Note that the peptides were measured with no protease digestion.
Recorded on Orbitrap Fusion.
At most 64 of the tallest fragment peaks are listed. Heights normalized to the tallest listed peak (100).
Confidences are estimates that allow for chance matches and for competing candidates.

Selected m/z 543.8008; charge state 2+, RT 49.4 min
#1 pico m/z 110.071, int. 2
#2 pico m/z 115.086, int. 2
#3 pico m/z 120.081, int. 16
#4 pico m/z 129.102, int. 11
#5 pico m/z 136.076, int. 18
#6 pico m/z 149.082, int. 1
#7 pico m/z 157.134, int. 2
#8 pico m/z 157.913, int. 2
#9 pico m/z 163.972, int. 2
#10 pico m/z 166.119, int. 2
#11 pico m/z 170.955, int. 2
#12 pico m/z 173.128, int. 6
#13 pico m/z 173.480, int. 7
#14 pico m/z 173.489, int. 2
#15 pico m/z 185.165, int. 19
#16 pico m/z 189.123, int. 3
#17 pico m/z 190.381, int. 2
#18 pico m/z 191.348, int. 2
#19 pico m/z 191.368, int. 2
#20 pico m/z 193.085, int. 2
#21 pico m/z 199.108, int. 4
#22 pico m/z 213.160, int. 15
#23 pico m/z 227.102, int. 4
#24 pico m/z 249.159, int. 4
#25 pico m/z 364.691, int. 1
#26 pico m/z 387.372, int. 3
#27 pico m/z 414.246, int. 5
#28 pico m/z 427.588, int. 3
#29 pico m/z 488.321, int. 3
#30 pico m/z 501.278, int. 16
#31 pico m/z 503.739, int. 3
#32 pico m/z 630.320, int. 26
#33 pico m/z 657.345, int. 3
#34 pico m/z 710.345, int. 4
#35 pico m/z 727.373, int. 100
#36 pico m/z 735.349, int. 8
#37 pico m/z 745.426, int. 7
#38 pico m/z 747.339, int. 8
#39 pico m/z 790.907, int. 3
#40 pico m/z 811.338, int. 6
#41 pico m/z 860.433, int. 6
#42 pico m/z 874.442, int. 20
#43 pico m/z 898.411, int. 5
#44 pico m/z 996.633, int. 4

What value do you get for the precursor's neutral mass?
Take the m/z, subtract 1.00728, multiply what remains by 2, and you get 1085.587 Da.

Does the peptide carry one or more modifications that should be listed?
No modification to report.

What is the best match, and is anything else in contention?
VLFPESPARA [confident, 99%]

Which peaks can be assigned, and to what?
120.081: immonium F
185.165: a2
199.108: int. PE-CO
213.160: b2
227.102: int. PE
414.246: y4
501.278: y5
630.320: y6
710.345: y7-NH3
727.373: y7
874.442: y8

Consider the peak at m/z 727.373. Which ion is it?
The m/z 727.373 peak is y7, meaning the last 7 residues (PESPARA), charge 1+.

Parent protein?
Histone-lysine N-methyltransferase 2D (KMT2D, O14686), residues 4817 to 4826.